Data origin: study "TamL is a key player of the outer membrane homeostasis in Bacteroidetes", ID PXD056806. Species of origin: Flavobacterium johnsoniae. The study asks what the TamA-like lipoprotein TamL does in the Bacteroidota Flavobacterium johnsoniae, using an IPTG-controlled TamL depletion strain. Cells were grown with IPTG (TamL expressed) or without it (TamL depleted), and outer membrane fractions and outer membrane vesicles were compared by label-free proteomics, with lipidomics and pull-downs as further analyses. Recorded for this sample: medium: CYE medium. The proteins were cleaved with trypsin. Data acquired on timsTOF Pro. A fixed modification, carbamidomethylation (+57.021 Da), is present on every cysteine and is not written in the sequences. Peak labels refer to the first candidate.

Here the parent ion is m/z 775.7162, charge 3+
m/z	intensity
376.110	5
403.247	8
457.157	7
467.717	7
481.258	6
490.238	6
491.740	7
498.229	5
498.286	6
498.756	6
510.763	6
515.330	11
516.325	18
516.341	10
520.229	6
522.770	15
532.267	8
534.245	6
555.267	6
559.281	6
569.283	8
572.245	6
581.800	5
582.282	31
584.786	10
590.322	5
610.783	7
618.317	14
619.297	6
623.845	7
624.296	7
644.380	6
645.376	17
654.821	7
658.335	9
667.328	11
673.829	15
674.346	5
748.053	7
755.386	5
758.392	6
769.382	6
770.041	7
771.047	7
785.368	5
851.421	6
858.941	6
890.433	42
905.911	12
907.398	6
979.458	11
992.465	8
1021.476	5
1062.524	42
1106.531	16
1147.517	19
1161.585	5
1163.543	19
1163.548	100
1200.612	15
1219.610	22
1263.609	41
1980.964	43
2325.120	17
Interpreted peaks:
y4 515.330
y5 644.380
y7 890.433
y9 1062.524
y10 1161.585
y12(2+) 673.829
b4 481.258
b8 851.421
b10 979.458
b10(2+) 490.238
b13 1263.609
b18(2+) 905.911
y6-NH3 758.392
y9-H2O(2+) 522.770
y11-H2O 1200.612
b12-NH3 1147.517
p-NH3(3+) 770.041
p 2325.120
internal PSGGAQ 498.229
Call: VMIHQ[+0.9840]PSGGAQGVATDMEINLR
Probability correct: 75%
Runners-up: VMIHQPSGGAQGVATDMEINLR via the M+1 peak (5%); anything else (20%)
The 1 Da shift has two readings: isotope or deamidation.